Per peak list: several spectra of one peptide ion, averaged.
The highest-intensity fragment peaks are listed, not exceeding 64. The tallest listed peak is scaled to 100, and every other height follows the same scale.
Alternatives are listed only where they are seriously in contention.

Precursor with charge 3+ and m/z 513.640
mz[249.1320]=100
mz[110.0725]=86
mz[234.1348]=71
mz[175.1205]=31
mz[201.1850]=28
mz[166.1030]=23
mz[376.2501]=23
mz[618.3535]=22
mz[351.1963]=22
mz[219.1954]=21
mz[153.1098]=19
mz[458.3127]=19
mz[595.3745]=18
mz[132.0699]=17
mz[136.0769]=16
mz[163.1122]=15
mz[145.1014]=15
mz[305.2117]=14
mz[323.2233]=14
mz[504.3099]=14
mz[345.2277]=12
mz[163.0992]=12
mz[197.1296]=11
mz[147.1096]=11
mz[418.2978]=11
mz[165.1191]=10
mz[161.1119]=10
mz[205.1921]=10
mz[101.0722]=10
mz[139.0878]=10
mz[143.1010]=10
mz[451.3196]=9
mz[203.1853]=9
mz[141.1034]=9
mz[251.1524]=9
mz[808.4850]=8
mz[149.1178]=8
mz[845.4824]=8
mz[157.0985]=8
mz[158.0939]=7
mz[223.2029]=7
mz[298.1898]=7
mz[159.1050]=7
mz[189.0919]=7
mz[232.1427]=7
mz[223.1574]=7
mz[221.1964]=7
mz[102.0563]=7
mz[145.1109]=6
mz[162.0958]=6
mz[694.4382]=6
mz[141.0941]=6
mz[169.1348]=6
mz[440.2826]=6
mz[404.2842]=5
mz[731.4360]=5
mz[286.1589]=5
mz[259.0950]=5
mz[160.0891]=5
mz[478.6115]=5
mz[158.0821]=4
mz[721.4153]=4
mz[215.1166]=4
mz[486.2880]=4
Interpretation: (+304.21)-AQNLNVHLIGR [very high, 99%]
Mods: an iTRAQ 8-plex tag on the N-terminus
Chemical formula: C60[13C]7H115N22[15N]O18
Monoisotopic mass: 1537.8996 Da
Protein's organism: Escherichia coli
Order not shown by the fragments: none
Matched peaks:
Imm-Q	101.0722
Imm-H	110.0725
y1-NH3	158.0939
y1	175.1205
y2-NH3	215.1166
y2	232.1427
y5²⁺	298.1898
tag ion	305.2117
y3	345.2277
b1	376.2501
y4	458.3127
b2	504.3099
y5	595.3745
b3	618.3535
y6	694.4382
b4	731.4360
y7	808.4850
b5	845.4824

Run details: The sample was prepared from Escherichia coli. Precursors were fragmented using HCD.